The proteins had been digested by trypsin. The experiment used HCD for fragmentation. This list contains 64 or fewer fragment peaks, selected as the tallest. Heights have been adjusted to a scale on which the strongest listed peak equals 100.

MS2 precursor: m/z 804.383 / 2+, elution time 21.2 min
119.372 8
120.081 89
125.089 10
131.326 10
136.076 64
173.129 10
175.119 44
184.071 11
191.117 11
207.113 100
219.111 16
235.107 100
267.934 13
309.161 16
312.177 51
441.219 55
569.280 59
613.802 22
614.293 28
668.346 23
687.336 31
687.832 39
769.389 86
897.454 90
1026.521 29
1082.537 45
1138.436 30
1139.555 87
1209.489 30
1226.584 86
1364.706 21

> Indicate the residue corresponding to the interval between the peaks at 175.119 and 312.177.
Subtraction gives 137.058, which matches the residue mass of histidine (H) (137.059).

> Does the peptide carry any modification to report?
None.

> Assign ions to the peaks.
120.08 (imm. F); 136.08 (imm. Y); 175.12 (y1); 191.12 (internal-AF-CO); 207.11 (a2); 219.11 (internal-AF); 235.11 (b2); 312.18 (y2); 441.22 (y3); 569.28 (y4); 613.80 (y11 2+); 668.35 (y5); 687.34 (y12 2+); 687.83 (y12 2+ M+1); 769.39 (y6); 897.45 (y7); 1082.54 (y9); 1139.56 (y10); 1226.58 (y11)

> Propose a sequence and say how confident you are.
YAFSGGQQTVQEHR
Estimated probability: 99%

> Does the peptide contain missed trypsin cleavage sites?
Zero.

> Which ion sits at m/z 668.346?
At m/z 668.346: y5, corresponding to the last 5 residues (VQEHR), charge 1+.

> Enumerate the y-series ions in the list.
y1, y2, y3, y4, y5, y6, y7, y9, y10, y11 and y12.